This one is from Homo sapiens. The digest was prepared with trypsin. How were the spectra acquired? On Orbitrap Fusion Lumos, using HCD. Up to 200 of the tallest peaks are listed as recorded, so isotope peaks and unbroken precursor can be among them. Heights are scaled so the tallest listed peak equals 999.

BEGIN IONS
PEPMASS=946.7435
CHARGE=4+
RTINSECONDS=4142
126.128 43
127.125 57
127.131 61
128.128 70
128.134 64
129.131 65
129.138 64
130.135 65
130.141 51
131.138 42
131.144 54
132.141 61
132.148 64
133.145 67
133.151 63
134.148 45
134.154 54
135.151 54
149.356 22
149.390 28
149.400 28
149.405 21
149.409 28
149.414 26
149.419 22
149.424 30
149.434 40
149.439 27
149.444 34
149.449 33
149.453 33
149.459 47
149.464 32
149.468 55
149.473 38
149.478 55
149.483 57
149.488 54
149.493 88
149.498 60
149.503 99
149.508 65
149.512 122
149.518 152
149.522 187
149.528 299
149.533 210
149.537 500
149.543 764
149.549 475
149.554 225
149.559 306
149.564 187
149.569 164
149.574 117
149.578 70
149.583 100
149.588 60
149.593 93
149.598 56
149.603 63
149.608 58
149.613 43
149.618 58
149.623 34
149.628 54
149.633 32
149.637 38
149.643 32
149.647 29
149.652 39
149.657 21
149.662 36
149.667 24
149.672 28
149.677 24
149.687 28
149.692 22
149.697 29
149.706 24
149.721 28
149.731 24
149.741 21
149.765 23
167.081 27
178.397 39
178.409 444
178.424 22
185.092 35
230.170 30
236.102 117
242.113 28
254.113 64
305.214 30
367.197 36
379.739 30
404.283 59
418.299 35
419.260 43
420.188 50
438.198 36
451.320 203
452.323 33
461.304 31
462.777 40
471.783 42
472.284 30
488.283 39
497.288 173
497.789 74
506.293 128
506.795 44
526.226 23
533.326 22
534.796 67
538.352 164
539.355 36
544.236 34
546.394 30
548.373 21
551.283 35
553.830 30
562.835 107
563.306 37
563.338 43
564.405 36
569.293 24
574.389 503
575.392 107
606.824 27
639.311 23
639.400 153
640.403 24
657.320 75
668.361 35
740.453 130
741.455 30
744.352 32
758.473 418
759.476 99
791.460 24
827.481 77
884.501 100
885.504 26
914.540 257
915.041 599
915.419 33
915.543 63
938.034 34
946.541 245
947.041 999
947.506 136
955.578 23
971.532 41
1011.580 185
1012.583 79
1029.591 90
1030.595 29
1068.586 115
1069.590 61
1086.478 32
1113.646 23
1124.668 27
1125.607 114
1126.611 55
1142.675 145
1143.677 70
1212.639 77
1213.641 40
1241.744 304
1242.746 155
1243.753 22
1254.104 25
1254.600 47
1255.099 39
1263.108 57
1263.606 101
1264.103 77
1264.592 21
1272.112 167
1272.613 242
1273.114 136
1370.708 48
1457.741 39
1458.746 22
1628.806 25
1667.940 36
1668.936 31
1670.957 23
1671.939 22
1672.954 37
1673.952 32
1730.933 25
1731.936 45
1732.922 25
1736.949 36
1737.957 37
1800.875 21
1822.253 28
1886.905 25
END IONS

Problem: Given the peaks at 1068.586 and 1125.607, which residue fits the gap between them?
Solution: The separation is 57.021, consistent with glycine (G) at residue mass 57.021.

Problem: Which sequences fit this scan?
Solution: (tmtpro)-VGLPSPSSLVPGSSSQLSGNGNSGTSGPSGSTTSK(tmtpro)
Confidence: almost certain, 99%
Other possibilities: none

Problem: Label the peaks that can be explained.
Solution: 126.128 is reporter, 127.125 is reporter, 127.131 is reporter, 128.128 is reporter, 128.134 is reporter, 129.131 is reporter, 129.138 is reporter, 130.135 is reporter, 130.141 is reporter, 131.138 is reporter, 131.144 is reporter, 132.141 is reporter, 132.148 is reporter, 133.145 is reporter, 133.151 is reporter, 134.148 is reporter, 134.154 is reporter, 135.151 is reporter, 242.113 is internal-PGS, 305.214 is whole tag, 404.283 is b1, 451.320 is y1, 452.323 is y1 M+1, 461.304 is b2, 534.796 is y8 2+, 538.352 is y2, 539.355 is y2 M+1, 544.236 is internal-PGSSSQ, 546.394 is a3, 563.306 is y9 2+, 569.293 is internal-PSPSSL, 574.389 is b3, 575.392 is b3 M+1, 606.824 is y10 2+, 639.400 is y3, 640.403 is y3 M+1, 740.453 is y4, 741.455 is y4 M+1, 758.473 is b5, 759.476 is b5 M+1, 827.481 is y5, 884.501 is y6, 885.504 is y6 M+1, 971.532 is y7, 1011.580 is b8-H2O, 1012.583 is b8-H2O M+1, 1029.591 is b8, 1030.595 is b8 M+1, 1068.586 is y8, 1069.590 is y8 M+1, 1124.668 is b9-H2O, 1125.607 is y9, 1126.611 is y9 M+1, 1142.675 is b9, 1143.677 is b9 M+1, 1212.639 is y10, 1213.641 is y10 M+1, 1241.744 is b10, 1242.746 is b10 M+1, 1243.753 is b10 M+2, 1263.108 is y25-H2O 2+, 1263.606 is y25-NH3 2+, 1264.103 is y25-NH3 2+ M+1, 1272.112 is y25 2+, 1272.613 is y25 2+ M+1, 1273.114 is y25 2+ M+2, 1370.708 is y12, 1457.741 is y13, 1458.746 is y13 M+1, 1628.806 is y15, 1886.905 is y18